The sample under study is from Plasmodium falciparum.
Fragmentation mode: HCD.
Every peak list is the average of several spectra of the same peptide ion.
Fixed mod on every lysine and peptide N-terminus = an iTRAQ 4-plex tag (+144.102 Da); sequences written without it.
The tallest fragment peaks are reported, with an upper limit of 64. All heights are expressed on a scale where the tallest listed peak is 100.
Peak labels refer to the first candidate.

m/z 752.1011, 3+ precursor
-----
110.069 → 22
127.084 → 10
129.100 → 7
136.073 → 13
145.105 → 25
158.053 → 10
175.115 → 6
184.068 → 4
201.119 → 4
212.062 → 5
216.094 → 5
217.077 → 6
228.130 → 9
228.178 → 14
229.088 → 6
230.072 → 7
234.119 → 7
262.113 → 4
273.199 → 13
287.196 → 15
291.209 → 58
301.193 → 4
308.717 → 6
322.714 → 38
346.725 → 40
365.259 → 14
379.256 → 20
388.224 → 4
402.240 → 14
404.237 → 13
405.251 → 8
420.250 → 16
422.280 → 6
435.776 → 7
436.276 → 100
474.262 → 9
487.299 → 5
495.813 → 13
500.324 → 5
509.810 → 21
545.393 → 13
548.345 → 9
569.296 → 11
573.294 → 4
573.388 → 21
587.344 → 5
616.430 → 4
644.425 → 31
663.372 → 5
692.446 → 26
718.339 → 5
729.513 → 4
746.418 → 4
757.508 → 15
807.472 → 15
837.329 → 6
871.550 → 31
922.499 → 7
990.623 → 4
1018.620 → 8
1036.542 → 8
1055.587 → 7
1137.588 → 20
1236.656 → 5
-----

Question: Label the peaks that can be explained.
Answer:
436.28 b_6^2
291.21 y_1
346.73 y_3^2
322.71 b_4^2
644.43 b_4
871.55 b_6
692.45 y_3
145.11 whole tag
573.39 b_3
509.81 b_7^2
1137.59 y_7
379.26 b_5^2
420.25 y_2
287.20 b_3^2
757.51 b_5
807.47 y_4
402.24 y_2-H2O
273.20 y_1-H2O
545.39 a_3
404.24 y_4^2
569.30 y_7^2
228.13 internal-IN
474.26 internal-INFV
1036.54 y_6
1018.62 b_7
234.12 internal-NF-CO
230.07 internal-ND
922.50 y_5
216.09 internal-TN
1236.66 y_8
262.11 internal-NF
616.43 a_4
990.62 a_7
746.42 precursor-NH3^3
388.22 internal-DK
729.51 a_5
201.12 internal-VT

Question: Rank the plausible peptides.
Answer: KGVAINFVTNDDKEK
Estimated confidence: 0.99

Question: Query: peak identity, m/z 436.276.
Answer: m/z 436.276 corresponds to b_6^2, i.e. the first 6 residues (KGVAIN), charge 2+.

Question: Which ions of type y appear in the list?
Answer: y1, y2, y3, y4, y5, y6, y7 and y8.